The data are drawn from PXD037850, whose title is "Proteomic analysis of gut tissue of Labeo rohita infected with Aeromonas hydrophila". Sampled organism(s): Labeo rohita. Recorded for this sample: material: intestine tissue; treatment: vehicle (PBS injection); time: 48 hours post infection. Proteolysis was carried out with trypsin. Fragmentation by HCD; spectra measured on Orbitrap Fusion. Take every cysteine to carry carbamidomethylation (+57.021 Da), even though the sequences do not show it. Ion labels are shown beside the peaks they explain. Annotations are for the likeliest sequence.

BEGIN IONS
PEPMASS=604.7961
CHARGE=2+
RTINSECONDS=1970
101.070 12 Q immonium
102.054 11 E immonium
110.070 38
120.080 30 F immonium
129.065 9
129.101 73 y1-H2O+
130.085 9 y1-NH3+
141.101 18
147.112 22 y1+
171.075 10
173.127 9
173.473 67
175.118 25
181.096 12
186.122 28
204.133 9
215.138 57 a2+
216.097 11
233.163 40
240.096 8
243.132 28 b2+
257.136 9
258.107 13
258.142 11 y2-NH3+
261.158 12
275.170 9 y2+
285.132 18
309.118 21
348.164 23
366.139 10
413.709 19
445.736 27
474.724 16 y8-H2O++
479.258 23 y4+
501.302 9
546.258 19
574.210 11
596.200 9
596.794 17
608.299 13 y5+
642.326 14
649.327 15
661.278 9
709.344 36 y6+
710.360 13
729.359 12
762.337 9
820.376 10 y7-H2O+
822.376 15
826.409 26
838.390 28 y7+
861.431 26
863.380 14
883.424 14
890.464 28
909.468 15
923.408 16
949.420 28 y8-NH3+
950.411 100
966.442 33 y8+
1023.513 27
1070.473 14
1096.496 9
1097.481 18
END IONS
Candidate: LEQETEGFQK (very strong, 99%)
Modified residues: none
Calculated mass: 1207.5721 Da
Error: +4.6 ppm
Share of listed intensity explained: 33%
Bond coverage: 7 of 9
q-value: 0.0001
Protein: Plectin (ROHU_003979, A0A498NRH8)
Position in protein: 2260-2269
Organism: Labeo rohita
Measured neutral mass: 1207.578 Da